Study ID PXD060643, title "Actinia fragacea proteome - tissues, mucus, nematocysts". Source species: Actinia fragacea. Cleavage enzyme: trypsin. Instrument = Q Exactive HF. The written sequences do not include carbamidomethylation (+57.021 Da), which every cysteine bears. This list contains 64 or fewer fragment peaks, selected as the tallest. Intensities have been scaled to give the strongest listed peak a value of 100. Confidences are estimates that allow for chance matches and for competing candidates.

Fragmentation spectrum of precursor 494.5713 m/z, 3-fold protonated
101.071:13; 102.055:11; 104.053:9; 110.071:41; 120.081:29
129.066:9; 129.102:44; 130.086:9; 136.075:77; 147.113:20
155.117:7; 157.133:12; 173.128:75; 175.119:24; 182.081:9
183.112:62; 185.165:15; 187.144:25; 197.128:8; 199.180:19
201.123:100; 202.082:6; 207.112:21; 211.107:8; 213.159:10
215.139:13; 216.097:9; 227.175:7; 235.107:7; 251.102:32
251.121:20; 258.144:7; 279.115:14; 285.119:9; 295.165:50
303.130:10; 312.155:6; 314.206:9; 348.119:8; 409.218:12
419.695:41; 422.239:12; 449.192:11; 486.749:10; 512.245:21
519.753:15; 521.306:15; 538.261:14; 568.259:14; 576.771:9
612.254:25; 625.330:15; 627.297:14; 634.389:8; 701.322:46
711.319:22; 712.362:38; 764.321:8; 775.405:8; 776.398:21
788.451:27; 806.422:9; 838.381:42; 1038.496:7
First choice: EVTNSIHYESFR [99%]
Molecular formula: C65H96N18O22
Calculated mass: 1480.6947 Da
Mass error: -1.7 ppm
Share of listed intensity explained: 40%
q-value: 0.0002
From protein: Neuronal-specific septin-3-like isoform X1 (LOC116302183, A0A6P8IKI7)
Residues: 370-381
Measured neutral mass: 1480.692 Da
What each peak is:
a2: 201.123
immonium Y: 136.075
y5: 701.322
y6: 838.381
immonium H: 110.071
y6 2+: 419.695
immonium F: 120.081
y1: 175.119
y8 2+: 519.753
y4: 538.261
y10 2+: 627.297
y9-NH3 2+: 568.259
y3: 409.218
a1: 102.055
int(TNS): 303.130
y9 2+: 576.771
int(TNS-H2O): 285.119
b2-H2O: 211.107
y8: 1038.496
b3-H2O: 312.155